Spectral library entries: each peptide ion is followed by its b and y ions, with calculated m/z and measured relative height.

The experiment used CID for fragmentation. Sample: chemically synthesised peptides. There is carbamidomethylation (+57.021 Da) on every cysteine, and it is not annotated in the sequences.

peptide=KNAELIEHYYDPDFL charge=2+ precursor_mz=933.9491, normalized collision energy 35
m=279.170 h=25 y2
m=314.182 h=13 b3
m=394.197 h=7 y3
m=443.225 h=10 b4
m=468.251 h=3 b8++
m=491.250 h=390 y4
m=535.235 h=4 y8++
m=549.783 h=9 b9++
m=556.309 h=30 b5
m=606.277 h=76 y5
m=631.314 h=20 b10++
m=656.298 h=9 y10++
m=669.393 h=92 b6
m=688.828 h=178 b11++
m=712.840 h=2 y11++
m=737.354 h=26 b12++
m=769.340 h=32 y6
m=777.362 h=8 y12++
m=794.868 h=433 b13++
m=798.436 h=84 b7
m=812.880 h=2 y13++
m=868.402 h=518 b14++
m=932.404 h=1 y7
m=935.495 h=8 b8
m=1069.463 h=118 y8
m=1098.558 h=137 b9
m=1198.505 h=124 y9
m=1261.621 h=248 b10
m=1311.589 h=52 y10
m=1376.648 h=999 b11
m=1424.673 h=31 y11
m=1473.701 h=5 b12
m=1553.716 h=12 y12
m=1588.728 h=19 b13
m=1624.753 h=20 y13
m=1738.796 h=25 y14

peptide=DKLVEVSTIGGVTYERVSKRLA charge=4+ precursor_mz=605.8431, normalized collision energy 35
m=179.110 h=1 b3++
m=180.124 h=1 y3++
m=192.127 h=1 y5+++
m=203.139 h=2 y2
m=225.150 h=2 y6+++
m=244.129 h=22 b2
m=244.171 h=22 y4++
m=277.184 h=2 y7+++
m=287.687 h=2 y5++
m=293.166 h=4 b5++
m=320.198 h=3 y8+++
m=337.221 h=3 y6++
m=342.700 h=21 b6++
m=357.213 h=26 b3
m=359.240 h=7 y3
m=374.552 h=4 y9+++
m=386.216 h=11 b7++
m=408.235 h=20 y10+++
m=415.272 h=21 y7++
m=436.740 h=11 b8++
m=441.258 h=40 y11+++
m=456.282 h=49 b4
m=460.265 h=43 y12+++
m=479.272 h=68 y13+++
m=479.793 h=136 y8++
m=487.335 h=13 y4
m=493.282 h=21 b9++
m=550.303 h=44 b11++
m=550.649 h=44 y15+++
m=561.325 h=124 y9++
m=574.367 h=44 y5
m=579.660 h=80 y16+++
m=585.324 h=75 b5
m=611.849 h=197 y10++
m=616.335 h=12 b17+++
m=645.346 h=8 b18+++
m=650.361 h=54 b13++
m=655.697 h=49 y18+++
m=661.383 h=90 y11++
m=673.436 h=17 y6
m=684.393 h=92 b6
m=688.044 h=20 b19+++
m=688.720 h=124 y19+++
m=689.894 h=490 y12++
m=718.404 h=999 y13++
m=731.893 h=18 b14++
m=740.078 h=15 b20+++
m=771.425 h=48 b7
m=774.946 h=253 y14++
m=796.414 h=7 b15++
m=825.470 h=115 y15++
m=829.537 h=14 y7
m=868.986 h=59 y16++
m=872.472 h=154 b8
m=874.465 h=28 b16++
m=918.521 h=33 y17++
m=958.579 h=2 y8
m=967.515 h=14 b18++
m=983.042 h=42 y18++
m=985.556 h=27 b9
m=1031.563 h=2 b19++
m=1032.576 h=3 y19++
m=1042.578 h=8 b10
m=1099.599 h=16 b11
m=1109.613 h=1 b20++
m=1121.643 h=1 y9
m=1166.155 h=1 b21++
m=1198.668 h=2 b12
m=1378.780 h=1 y12

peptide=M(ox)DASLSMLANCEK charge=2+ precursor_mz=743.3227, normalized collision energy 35
m=263.070 h=118 b2
m=276.155 h=36 y2
m=334.107 h=135 b3
m=421.139 h=104 b4
m=433.199 h=6 y7++
m=436.186 h=134 y3
m=533.257 h=45 y9++
m=534.223 h=113 b5
m=550.229 h=479 y4
m=612.292 h=56 y11++
m=621.255 h=598 b6
m=621.266 h=598 y5
m=669.805 h=14 y12++
m=734.350 h=999 y6
m=752.295 h=33 b7
m=865.379 h=441 b8
m=865.391 h=441 y7
m=936.417 h=182 b9
m=952.423 h=822 y8
m=1050.459 h=61 b10
m=1065.507 h=305 y9
m=1152.539 h=302 y10
m=1210.490 h=21 b11
m=1223.576 h=100 y11
m=1338.603 h=32 y12
m=1339.533 h=103 b12

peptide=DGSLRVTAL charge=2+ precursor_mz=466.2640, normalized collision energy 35
m=132.102 h=25 y1
m=173.056 h=90 b2
m=203.139 h=374 y2
m=260.088 h=44 b3
m=265.140 h=2 b5++
m=280.182 h=3 y5++
m=304.187 h=110 y3
m=314.674 h=9 b6++
m=365.198 h=65 b7++
m=373.172 h=309 b4
m=380.240 h=75 y7++
m=400.717 h=999 b8++
m=403.255 h=114 y4
m=408.751 h=27 y8++
m=529.273 h=179 b5
m=559.356 h=850 y5
m=628.341 h=282 b6
m=672.440 h=94 y6
m=729.389 h=702 b7
m=759.472 h=65 y7
m=800.426 h=609 b8
m=816.494 h=17 y8

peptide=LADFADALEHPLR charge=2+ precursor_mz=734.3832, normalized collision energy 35
m=288.203 h=32 y2
m=300.155 h=147 b3
m=382.724 h=5 y6++
m=385.256 h=660 y3
m=418.243 h=30 y7++
m=447.224 h=66 b4
m=475.756 h=106 y8++
m=511.275 h=69 y9++
m=518.261 h=136 b5
m=522.315 h=999 y4
m=542.259 h=13 b10++
m=584.809 h=478 y10++
m=633.288 h=277 b6
m=642.323 h=619 y11++
m=647.327 h=30 b12++
m=651.357 h=687 y5
m=677.841 h=226 y12++
m=704.325 h=181 b7
m=764.441 h=503 y6
m=817.409 h=131 b8
m=835.478 h=659 y7
m=946.452 h=178 b9
m=950.505 h=806 y8
m=1021.543 h=477 y9
m=1083.510 h=551 b10
m=1168.611 h=92 y10
m=1180.563 h=21 b11
m=1283.638 h=93 y11
m=1293.647 h=96 b12
m=1354.675 h=8 y12

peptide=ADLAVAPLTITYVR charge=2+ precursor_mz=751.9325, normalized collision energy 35
m=274.187 h=5 y2
m=300.155 h=61 b3
m=371.193 h=118 b4
m=433.261 h=1 y7++
m=437.251 h=48 y3
m=470.261 h=282 b5
m=481.787 h=3 y8++
m=517.306 h=4 y9++
m=538.298 h=50 y4
m=541.298 h=495 b6
m=602.358 h=16 y11++
m=638.351 h=11 b7
m=651.382 h=36 y5
m=658.900 h=22 y12++
m=716.414 h=2 y13++
m=852.483 h=22 b9
m=865.514 h=13 y7
m=962.567 h=999 y8
m=965.567 h=26 b10
m=1033.604 h=690 y9
m=1066.614 h=32 b11
m=1132.672 h=159 y10
m=1203.710 h=30 y11
m=1229.678 h=8 b12
m=1328.746 h=15 b13

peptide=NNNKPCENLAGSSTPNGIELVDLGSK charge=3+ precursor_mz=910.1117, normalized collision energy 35
m=291.166 h=35 y3
m=343.136 h=8 b3
m=364.661 h=3 b6++
m=366.219 h=12 y7++
m=404.250 h=86 y4
m=429.182 h=9 b7++
m=430.740 h=15 y8++
m=471.231 h=32 b4
m=486.204 h=19 b8++
m=487.282 h=20 y9++
m=519.277 h=231 y5
m=542.746 h=40 b9++
m=568.284 h=42 b5
m=578.264 h=52 b10++
m=606.775 h=59 b11++
m=618.346 h=103 y6
m=621.340 h=393 y12++
m=650.291 h=164 b12++
m=671.864 h=124 y13++
m=715.380 h=40 y14++
m=728.314 h=80 b6
m=731.430 h=193 y7
m=744.331 h=176 b14++
m=758.896 h=104 y15++
m=787.407 h=214 y16++
m=822.926 h=64 y17++
m=849.879 h=111 b16++
m=857.357 h=130 b7
m=860.472 h=347 y8
m=878.389 h=351 b17++
m=879.468 h=210 y18++
m=936.489 h=29 y19++
m=971.400 h=37 b8
m=973.556 h=94 y9
m=999.453 h=108 b19++
m=1030.578 h=96 y10
m=1055.995 h=61 b20++
m=1084.484 h=103 b9
m=1105.529 h=206 b21++
m=1129.552 h=107 y22++
m=1144.621 h=89 y11
m=1155.521 h=156 b10
m=1163.042 h=82 b22++
m=1193.600 h=89 y23++
m=1212.543 h=97 b11
m=1219.584 h=94 b23++
m=1241.674 h=999 y12
m=1248.095 h=63 b24++
m=1250.621 h=35 y24++
m=1291.611 h=67 b25++
m=1299.575 h=65 b12
m=1307.642 h=15 y25++
m=1342.721 h=164 y13
m=1386.607 h=56 b13
m=1429.753 h=84 y14
m=1487.654 h=98 b14
m=1516.785 h=29 y15
m=1573.807 h=44 y16
m=1644.844 h=20 y17
m=1698.750 h=2 b16
m=1755.771 h=9 b17

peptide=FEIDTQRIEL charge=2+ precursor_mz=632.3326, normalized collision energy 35
m=261.145 h=58 y2
m=277.118 h=379 b2
m=329.698 h=1 y5++
m=374.229 h=34 y3
m=380.222 h=4 y6++
m=390.202 h=85 b3
m=437.735 h=6 y7++
m=445.722 h=57 b7++
m=494.277 h=115 y8++
m=502.264 h=120 b8++
m=505.229 h=80 b4
m=530.330 h=124 y4
m=558.798 h=91 y9++
m=566.785 h=999 b9++
m=606.277 h=50 b5
m=658.388 h=99 y5
m=734.336 h=44 b6
m=759.436 h=153 y6
m=874.463 h=329 y7
m=890.437 h=151 b7
m=987.547 h=434 y8
m=1003.521 h=457 b8
m=1116.589 h=10 y9
m=1132.563 h=49 b9

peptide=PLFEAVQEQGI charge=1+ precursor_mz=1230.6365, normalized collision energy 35
m=358.213 h=13 b3
m=446.225 h=10 y4
m=487.255 h=117 b4
m=558.292 h=255 b5
m=574.283 h=74 y5
m=657.361 h=455 b6
m=673.352 h=51 y6
m=744.389 h=65 y7
m=785.419 h=415 b7
m=873.431 h=26 y8
m=914.462 h=795 b8
m=1020.500 h=63 y9
m=1042.520 h=999 b9
m=1099.542 h=392 b10
m=1133.584 h=1 y10

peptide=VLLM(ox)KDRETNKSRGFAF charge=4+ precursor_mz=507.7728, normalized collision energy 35
m=166.086 h=490 y1
m=213.160 h=412 b2
m=237.123 h=93 y2
m=291.506 h=3 b7+++
m=299.161 h=4 y5++
m=301.191 h=3 b5++
m=309.500 h=3 y8+++
m=326.244 h=48 b3
m=334.520 h=8 b8+++
m=342.677 h=25 y6++
m=368.202 h=2 b9+++
m=384.192 h=6 y3
m=386.196 h=8 y10+++
m=406.724 h=92 y7++
m=436.755 h=61 b7++
m=438.230 h=285 y11+++
m=441.213 h=30 y4
m=463.746 h=32 y8++
m=473.279 h=44 b4
m=476.572 h=111 y12+++
m=501.276 h=36 b8++
m=514.270 h=73 y9++
m=519.271 h=142 y13+++
m=529.959 h=170 b13+++
m=548.966 h=35 b14+++
m=578.791 h=215 y10++
m=597.314 h=45 y5
m=608.821 h=134 b10++
m=643.672 h=999 y16+++
m=656.841 h=116 y11++
m=672.869 h=221 b11++
m=684.346 h=256 y6
m=714.355 h=66 y12++
m=716.385 h=69 b12++
m=716.401 h=69 b6
m=778.402 h=217 y13++
m=794.435 h=101 b13++
m=812.441 h=32 y7
m=851.920 h=56 y14++
m=872.502 h=4 b7
m=896.480 h=20 b15++
m=908.462 h=1 y15++
m=926.484 h=10 y8
m=1001.545 h=9 b8
m=1027.532 h=3 y9
m=1102.593 h=1 b9

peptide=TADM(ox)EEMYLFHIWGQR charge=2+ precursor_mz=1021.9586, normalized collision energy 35
m=360.199 h=93 y3
m=435.154 h=47 b4
m=528.791 h=139 y8++
m=546.278 h=599 y4
m=564.197 h=111 b5
m=610.322 h=43 y9++
m=659.362 h=511 y5
m=693.240 h=126 b6
m=740.364 h=78 y11++
m=749.323 h=122 b12++
m=796.421 h=873 y6
m=804.885 h=256 y12++
m=824.280 h=157 b7
m=842.363 h=165 b13++
m=878.403 h=142 y13++
m=934.903 h=261 b15++
m=935.916 h=208 y14++
m=943.490 h=999 y7
m=971.435 h=224 y15++
m=987.343 h=213 b8
m=1056.574 h=421 y8
m=1100.427 h=132 b9
m=1219.637 h=351 y9
m=1247.496 h=169 b10
m=1350.678 h=423 y10
m=1384.555 h=203 b11
m=1479.720 h=148 y11
m=1497.639 h=515 b12
m=1608.763 h=20 y12
m=1683.718 h=66 b13
m=1740.740 h=21 b14
m=1755.798 h=61 y13
m=1868.798 h=32 b15
m=1870.825 h=50 y14